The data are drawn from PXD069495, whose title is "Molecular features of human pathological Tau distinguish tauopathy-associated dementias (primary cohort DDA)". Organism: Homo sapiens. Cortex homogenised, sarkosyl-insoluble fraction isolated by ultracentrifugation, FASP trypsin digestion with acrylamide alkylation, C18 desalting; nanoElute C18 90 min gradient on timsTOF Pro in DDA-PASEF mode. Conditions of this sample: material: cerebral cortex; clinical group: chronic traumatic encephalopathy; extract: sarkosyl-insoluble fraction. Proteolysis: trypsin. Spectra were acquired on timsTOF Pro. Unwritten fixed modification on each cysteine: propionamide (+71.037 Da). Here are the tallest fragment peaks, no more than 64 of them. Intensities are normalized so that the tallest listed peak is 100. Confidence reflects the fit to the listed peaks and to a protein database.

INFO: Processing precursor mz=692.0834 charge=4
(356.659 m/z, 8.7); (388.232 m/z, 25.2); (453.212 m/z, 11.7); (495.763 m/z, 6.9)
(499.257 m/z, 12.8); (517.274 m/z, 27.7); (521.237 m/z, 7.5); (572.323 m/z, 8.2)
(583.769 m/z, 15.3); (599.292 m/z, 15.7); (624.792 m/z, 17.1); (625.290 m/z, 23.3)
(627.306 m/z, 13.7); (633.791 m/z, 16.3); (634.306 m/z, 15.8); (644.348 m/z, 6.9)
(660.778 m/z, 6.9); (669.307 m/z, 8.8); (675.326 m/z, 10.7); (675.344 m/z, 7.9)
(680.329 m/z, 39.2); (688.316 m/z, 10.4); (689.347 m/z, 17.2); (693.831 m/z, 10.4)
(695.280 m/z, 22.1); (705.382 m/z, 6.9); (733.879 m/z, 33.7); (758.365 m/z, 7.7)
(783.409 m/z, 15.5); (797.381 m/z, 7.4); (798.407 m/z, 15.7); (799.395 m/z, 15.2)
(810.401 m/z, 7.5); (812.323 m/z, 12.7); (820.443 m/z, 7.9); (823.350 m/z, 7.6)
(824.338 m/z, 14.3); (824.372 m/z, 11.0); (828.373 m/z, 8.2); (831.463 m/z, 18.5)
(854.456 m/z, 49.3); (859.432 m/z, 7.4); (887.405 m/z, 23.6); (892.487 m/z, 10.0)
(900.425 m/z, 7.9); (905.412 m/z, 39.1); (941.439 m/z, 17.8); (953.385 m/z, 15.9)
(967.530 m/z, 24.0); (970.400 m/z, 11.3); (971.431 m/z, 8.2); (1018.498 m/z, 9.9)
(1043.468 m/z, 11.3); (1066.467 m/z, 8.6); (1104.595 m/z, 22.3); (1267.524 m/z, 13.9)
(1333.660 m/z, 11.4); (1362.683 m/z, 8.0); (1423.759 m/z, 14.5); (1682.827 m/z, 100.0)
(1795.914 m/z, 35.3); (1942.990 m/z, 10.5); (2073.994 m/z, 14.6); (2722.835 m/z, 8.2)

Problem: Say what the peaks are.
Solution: 453.212 = y4-NH3 | 521.237 = b4 | 599.292 = y5 | 695.280 = b5 | 733.879 = y14(2+) | 783.409 = y7 | 798.407 = y15(2+) | 823.350 = b6 | 854.456 = y8 | 953.385 = b7-NH3 | 967.530 = y9 | 970.400 = b7 | 1066.467 = b8-NH3 | 1104.595 = y10 | 1682.827 = y16 | 1795.914 = y17 | 1942.990 = y18

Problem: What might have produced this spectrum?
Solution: YQTQCQFLSEGYAAHLAALEASHR (99%)

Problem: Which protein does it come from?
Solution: Membrane-associated phosphatidylinositol transfer protein 3 (PITPNM3, Q9BZ71), residues 868 to 891.